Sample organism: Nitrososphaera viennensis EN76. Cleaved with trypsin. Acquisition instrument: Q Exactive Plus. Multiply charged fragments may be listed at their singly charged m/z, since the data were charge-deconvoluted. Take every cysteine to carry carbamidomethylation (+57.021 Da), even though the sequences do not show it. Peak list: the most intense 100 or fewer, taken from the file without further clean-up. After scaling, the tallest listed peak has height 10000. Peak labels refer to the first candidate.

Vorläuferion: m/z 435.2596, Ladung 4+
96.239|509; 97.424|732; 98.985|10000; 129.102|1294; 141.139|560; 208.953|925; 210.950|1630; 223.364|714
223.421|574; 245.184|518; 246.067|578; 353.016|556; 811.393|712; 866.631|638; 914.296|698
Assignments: none made
Call: KIPPARM(+15.99)AQIQTLVR 0.60
Neutral mass: 1737.009 Da